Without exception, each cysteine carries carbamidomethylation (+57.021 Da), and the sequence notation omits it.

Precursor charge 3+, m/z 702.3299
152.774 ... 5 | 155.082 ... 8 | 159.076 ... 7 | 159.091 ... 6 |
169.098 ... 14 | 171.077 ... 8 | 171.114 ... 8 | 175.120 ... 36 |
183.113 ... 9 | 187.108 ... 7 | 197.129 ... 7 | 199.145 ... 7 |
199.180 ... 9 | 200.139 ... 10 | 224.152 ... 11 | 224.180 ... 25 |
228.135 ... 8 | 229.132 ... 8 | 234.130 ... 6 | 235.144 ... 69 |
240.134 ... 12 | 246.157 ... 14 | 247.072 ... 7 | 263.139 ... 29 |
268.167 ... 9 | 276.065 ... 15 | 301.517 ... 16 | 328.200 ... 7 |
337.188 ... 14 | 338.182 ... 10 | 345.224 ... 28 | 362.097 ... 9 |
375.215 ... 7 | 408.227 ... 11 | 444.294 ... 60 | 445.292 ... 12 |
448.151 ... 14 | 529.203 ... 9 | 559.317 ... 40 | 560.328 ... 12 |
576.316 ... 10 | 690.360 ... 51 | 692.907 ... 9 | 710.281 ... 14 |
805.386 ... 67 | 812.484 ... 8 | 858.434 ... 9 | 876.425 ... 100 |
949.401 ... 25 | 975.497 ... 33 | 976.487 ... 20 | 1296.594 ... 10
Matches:
1. YVTACDVGTYVADMDVVAR - 0.99
Modified residues: only the fixed ones
Formula: C90H141N23O31S2
Theoretical neutral mass: 2103.9605 Da
Error: +3.5 ppm
Share of listed intensity explained: 67%
Backbone bonds with an ion: 11 of 18
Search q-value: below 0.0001
Neutral mass: 2103.968 Da
Ions assigned: 876.425: y8; 235.144: a2; 805.386: y7; 444.294: y4; 690.360: y6; 559.317: y5; 175.120: y1; 975.497: y9; 263.139: b2; 345.224: y3; 949.401: b9-H2O; 276.065: CD internal; 246.157: y2; 448.151: TACD internal; 710.281: b6; 229.132: y2-NH3; 171.114: VA internal; 328.200: y3-NH3; 159.076: GT internal; 199.145: VV internal; 247.072: DM internal

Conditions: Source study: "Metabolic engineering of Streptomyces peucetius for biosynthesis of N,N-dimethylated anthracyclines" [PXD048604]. organism=Streptomyces peucetius subsp. caesius. The proteins had been digested by trypsin. The spectra come from Q Exactive HF, and fragmentation was by HCD.